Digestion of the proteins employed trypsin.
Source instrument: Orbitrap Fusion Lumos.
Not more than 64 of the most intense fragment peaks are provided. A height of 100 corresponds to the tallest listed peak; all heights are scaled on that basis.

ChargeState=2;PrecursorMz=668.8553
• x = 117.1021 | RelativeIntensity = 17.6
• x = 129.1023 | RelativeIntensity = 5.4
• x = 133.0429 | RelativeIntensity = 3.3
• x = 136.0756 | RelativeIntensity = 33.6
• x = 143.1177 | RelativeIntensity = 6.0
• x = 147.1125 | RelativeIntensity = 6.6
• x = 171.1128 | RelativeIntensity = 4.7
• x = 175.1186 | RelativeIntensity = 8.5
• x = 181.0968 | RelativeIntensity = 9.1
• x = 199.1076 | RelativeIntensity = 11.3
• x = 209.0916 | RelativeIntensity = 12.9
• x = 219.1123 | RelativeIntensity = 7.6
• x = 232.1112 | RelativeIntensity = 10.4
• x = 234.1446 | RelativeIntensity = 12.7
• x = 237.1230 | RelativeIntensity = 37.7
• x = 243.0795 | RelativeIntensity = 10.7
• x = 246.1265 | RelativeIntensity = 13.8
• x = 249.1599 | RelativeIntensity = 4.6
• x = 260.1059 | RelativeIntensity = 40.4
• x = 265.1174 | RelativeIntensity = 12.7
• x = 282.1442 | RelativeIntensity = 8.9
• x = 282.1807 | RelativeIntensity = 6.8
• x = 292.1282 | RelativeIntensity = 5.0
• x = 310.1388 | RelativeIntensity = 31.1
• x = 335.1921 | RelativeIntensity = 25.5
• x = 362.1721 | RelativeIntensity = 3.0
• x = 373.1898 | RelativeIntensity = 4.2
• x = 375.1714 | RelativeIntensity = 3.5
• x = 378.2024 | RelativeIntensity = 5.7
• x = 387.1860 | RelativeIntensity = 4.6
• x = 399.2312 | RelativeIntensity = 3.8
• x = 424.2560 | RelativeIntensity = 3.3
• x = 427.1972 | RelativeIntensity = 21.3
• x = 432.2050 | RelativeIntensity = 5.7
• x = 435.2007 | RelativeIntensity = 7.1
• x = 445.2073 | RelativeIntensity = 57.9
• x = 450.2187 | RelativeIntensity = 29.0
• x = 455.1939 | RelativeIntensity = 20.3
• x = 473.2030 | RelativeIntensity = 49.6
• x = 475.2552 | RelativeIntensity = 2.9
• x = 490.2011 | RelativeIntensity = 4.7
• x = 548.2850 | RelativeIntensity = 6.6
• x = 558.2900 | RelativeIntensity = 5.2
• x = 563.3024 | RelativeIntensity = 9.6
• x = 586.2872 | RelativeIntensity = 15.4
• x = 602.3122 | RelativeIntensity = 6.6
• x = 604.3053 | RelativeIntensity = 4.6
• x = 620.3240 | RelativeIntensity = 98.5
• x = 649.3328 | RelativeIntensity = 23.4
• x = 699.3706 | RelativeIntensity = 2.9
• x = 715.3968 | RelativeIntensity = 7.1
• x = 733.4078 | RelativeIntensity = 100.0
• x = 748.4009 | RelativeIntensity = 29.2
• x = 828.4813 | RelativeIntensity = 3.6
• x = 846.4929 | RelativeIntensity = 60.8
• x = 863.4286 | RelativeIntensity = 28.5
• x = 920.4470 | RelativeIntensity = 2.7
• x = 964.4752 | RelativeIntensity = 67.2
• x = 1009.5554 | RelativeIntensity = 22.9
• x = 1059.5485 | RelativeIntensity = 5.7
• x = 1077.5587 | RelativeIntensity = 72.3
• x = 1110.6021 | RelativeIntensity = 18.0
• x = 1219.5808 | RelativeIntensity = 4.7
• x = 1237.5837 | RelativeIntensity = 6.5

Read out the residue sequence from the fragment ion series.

Taking the precursor at m/z 668.8553 with its charge of 2+, we get a neutral mass of 1335.696 Da.

y series, C-terminal end first, starting from the mass of water plus a proton (19.018):
y1 147.1125: +128.0947 = K
y2 234.1446: +87.0321 = S
y3 335.1921: +101.0475 = T
y4 450.2187: +115.0266 = D
y5 563.3024: +113.0837 = L/I
y6 620.3240: +57.0216 = G
y7 733.4078: +113.0838 = L/I
y8 846.4929: +113.0851 = L/I
y9 1009.5554: +163.0625 = Y
y10 1110.6021: +101.0467 = T
Between the last y ion and the whole peptide (MH+): 226.10 = a gap (could be E + P, in either order)

Reading, N- to C-terminus: <226.10>TYLLGLDTSK (unresolved stretches are given as masses). Mass does not tell L from I, so L stands for either.

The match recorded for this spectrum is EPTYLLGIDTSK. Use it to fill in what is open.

226.10: EP, 226.095 by calculation
Its calculated mass is 1335.692 Da, and the precursor gives 1335.696.

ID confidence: 0.99
Assigned peaks: y1 = 147.1125; y2 = 234.1446; y3 = 335.1921; y4 = 450.2187; y5 = 563.3024; y6 = 620.3240; y7 = 733.4078; y8 = 846.4929; y9 = 1009.5554; y10 = 1110.6021; y1-H2O = 129.1023; y4-H2O = 432.2050; y6-H2O = 602.3122; y7-H2O = 715.3968; y8-H2O = 828.4813; b2-H2O = 209.0916; b3-H2O = 310.1388; b4-H2O = 473.2030; b5-H2O = 586.2872; b6-H2O = 699.3706; a2 = 199.1076; internal-LG-CO = 143.1177; internal-LG = 171.1128; internal-TY-CO = 237.1230; internal-TY = 265.1174; internal-PTY = 362.1721; internal-TYL = 378.2024; internal-GIDT = 387.1860; internal-PTYL = 475.2552; Y immonium = 136.0756